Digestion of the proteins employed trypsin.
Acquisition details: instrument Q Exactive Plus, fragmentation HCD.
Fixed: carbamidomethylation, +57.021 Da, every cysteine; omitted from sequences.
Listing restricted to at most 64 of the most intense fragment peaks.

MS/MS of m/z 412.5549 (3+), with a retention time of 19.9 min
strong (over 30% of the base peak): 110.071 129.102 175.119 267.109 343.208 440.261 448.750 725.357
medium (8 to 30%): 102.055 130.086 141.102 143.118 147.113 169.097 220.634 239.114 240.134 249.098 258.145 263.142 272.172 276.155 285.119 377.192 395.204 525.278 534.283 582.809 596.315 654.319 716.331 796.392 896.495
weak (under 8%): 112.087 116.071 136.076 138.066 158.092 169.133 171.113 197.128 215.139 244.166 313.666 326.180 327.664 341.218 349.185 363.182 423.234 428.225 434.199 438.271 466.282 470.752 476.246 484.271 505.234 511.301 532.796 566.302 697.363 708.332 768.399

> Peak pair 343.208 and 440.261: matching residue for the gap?
It works out to 97.053, which fits proline (P) (residue mass 97.053).

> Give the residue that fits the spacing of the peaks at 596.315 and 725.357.
The distance between the peaks is 129.042, which fits the residue mass of glutamate (E), 129.043.

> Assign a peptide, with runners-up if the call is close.
- APVRGDEAPPAR, 99%

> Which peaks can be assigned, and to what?
y4 at 440.261 | y1 at 175.119 | y3 at 343.208 | b7 at 725.357 | a2 at 141.102 | y4²⁺ at 220.634 | b2 at 169.097 | y11²⁺ at 582.809 | PVRGDE internal at 654.319 | y10²⁺ at 534.283 | E immonium at 102.055 | y10-H2O²⁺ at 525.278 | b6 at 596.315 | b8 at 796.392 | a7 at 697.363 | b7²⁺ at 363.182 | a8 at 768.399 | y4-NH3 at 423.234 | b7-NH3 at 708.332 | y5 at 511.301 | R-NH3 immonium at 112.087 | y1-NH3 at 158.092 | VRGD internal at 428.225 | y3-NH3 at 326.180

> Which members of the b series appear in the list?
b2, b6, b7 and b8.

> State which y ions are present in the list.
y1, y3, y4, y5, y10 and y11.

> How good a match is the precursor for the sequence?
Calculation gives m/z 412.5546, hence an error of +0.8 ppm.